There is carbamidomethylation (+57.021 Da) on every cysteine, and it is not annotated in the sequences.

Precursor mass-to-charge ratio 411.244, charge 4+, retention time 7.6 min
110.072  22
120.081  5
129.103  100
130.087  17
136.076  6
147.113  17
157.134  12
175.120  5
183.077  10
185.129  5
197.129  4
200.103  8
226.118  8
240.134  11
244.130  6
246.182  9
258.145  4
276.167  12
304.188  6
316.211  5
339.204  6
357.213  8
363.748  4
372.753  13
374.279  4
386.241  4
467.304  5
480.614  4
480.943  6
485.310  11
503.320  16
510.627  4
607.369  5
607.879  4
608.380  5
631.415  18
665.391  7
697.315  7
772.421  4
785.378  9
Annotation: 129.103 y1-H2O; 631.415 y5; 147.113 y1; 130.087 y1-NH3; 503.320 y4; 372.753 y6++; 157.134 a2; 485.310 y4-H2O; 246.182 y2; 357.213 int. DKL; 665.391 y11++; 316.211 y5++; 608.380 y10++ isotope; 185.129 b2; 374.279 y3; 386.241 int. KEK; 363.748 y6-H2O++; 607.879 y10++
Rank 1: IAQDKLNDIKEKVK
How sure: 0.99
Other possibilities: nothing close
Formula: C72H128N20O23; Backbone bonds with an ion: 9 of 13; Organism: Homo sapiens; Measured neutral mass: 1640.947 Da; Order taken from the database: I1-A2, K5-D8

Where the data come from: The biological material was derived from Homo sapiens. Recorded for this sample: material: peripheral blood mononuclear cells; treatment: untreated control; extract: nuclear proteins; method: Q Exactive LC-MS/MS. Enzyme: trypsin. The peptide ions were fragmented by HCD.